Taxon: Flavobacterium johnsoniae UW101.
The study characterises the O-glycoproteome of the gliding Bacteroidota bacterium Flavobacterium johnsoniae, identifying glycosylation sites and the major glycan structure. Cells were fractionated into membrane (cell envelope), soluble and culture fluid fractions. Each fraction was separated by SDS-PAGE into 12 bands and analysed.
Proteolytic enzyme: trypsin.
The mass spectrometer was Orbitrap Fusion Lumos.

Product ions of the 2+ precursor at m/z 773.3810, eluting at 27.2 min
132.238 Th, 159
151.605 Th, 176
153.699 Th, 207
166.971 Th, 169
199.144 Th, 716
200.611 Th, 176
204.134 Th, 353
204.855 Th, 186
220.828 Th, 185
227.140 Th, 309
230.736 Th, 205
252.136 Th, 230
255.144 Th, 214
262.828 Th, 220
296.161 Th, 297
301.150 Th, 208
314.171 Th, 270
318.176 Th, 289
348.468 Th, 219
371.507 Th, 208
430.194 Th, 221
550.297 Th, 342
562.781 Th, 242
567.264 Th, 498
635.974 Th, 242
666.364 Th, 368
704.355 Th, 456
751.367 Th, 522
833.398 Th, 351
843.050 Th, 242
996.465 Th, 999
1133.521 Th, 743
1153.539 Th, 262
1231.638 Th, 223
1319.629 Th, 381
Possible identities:
#1 [Delta:H(2)C(2)]-TVSVHYEGSLENGK (confidence 0.85)
#2 other (confidence 0.15)
Modifications: an acetaldehyde adduct on the N-terminus
Mass error: +0.2 ppm
Share of listed intensity explained: 58%
Bond coverage: 8 of 13
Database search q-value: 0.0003
Protein: Peptidyl-prolyl cis-trans isomerase (Fjoh_2191, A5FHU6)
Position in protein: 224-237
Species: Flavobacterium johnsoniae
Order taken from the database: T1-V2, G8-E11, G13-K14
Peak identities: {"199.144": "a2", "204.134": "y2", "227.140": "b2", "296.161": "b3-H2O", "301.150": "y3-NH3", "314.171": "b3", "318.176": "y3", "430.194": "y4-NH3", "550.297": "b5", "567.264": "y10(2+)", "704.355": "y7", "833.398": "y8", "996.465": "y9", "1133.521": "y10", "1319.629": "y12"}